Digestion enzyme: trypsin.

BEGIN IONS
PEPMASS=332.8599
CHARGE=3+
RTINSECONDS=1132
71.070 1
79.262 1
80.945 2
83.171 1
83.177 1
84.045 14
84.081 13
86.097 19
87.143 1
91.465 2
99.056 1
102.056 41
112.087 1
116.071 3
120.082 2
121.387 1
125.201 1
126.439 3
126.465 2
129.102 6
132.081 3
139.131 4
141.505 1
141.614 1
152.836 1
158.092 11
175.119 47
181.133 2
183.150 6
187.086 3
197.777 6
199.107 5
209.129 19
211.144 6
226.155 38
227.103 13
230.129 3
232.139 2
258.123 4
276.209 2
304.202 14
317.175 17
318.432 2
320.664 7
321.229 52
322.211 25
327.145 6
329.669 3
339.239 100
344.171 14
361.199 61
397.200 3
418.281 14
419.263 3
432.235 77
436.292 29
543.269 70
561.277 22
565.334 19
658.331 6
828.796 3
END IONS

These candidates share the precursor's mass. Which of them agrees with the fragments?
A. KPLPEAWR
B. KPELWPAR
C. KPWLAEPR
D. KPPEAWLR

A, i.e. KPLPEAWR. A count of matched b and y ions gives 10 for A, 2 for B, 2 for C and 2 for D.

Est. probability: 99%
Peak annotations: 84.045 = Imm-E-H2O, 84.081 = Imm-K-NH3, 86.097 = Imm-L/I, 102.056 = Imm-E, 112.087 = Imm-R-NH3, 158.092 = y1-NH3+, 175.119 = y1+, 183.150 = int PL-CO, 199.107 = int PE-CO, 209.129 = b2-NH3+, 211.144 = int PL, 226.155 = b2+, 227.103 = int PE, 230.129 = int AW-CO, 258.123 = int AW, 320.664 = y5-H2O++, 321.229 = b3-H2O+, 322.211 = b3-NH3+, 329.669 = y5++, 339.239 = b3+, 344.171 = y2-NH3+, 361.199 = y2+, 418.281 = b4-H2O+, 419.263 = b4-NH3+, 432.235 = y3+, 436.292 = b4+, 543.269 = y4-H2O+, 561.277 = y4+, 565.334 = b5+, 658.331 = y5+